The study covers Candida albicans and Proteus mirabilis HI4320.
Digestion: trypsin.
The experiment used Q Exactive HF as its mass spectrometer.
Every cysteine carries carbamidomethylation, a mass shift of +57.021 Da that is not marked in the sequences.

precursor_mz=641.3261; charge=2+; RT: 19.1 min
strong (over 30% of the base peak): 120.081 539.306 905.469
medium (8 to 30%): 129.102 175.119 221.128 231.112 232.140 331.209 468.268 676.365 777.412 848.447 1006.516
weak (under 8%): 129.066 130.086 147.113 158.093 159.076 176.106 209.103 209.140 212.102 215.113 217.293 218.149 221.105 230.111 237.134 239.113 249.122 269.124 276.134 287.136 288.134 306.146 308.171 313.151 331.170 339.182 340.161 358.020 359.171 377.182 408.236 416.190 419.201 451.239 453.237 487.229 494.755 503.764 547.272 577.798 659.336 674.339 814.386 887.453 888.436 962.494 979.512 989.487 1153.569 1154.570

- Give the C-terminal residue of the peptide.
  Arginine, R.

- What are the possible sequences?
  GAFTGATHAHVGR (firm, 99%)

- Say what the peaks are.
  y(1)+ 175.119 | y(2)+ 232.140 | y(3)+ 331.209 | y(4)+ 468.268 | y(5)+ 539.306 | y(6)+ 676.365 | y(7)+ 777.412 | y(8)+ 848.447 | y(9)+ 905.469 | y(9)++ 453.237 | y(10)+ 1006.516 | y(10)++ 503.764 | b(2)+ 129.066 | b(3)+ 276.134 | b(4)+ 377.182 | b(9)+ 814.386 | y(1)-NH3+ 158.093 | y(2)-NH3+ 215.113 | y(4)-NH3+ 451.239 | y(6)-NH3+ 659.336 | y(9)-H2O+ 887.453 | y(9)-NH3+ 888.436 | y(10)-NH3+ 989.487 | y(10)-H2O++ 494.755 | b(4)-H2O+ 359.171 | b(5)-H2O+ 416.190 | b(6)-H2O+ 487.229 | internal TG 159.076 | internal HA 209.103 | internal HV-CO 209.140 | internal TGA-H2O 212.102 | internal TH-H2O 221.105 | internal FT-CO 221.128 | internal TGA 230.111 | internal FT-H2O 231.112 | internal HV 237.134 | internal TH 239.113 | internal FT 249.122 | internal FTG-H2O 288.134 | internal FTG 306.146 | internal AHV 308.171 | immonium F 120.081

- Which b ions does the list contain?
  b2, b3, b4 and b9.

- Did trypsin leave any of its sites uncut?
  No, none.

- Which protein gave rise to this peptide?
  Formate hydrogenlyase transcriptional activator (fhlA, B4EWH1, Proteus mirabilis), residues 289 to 301.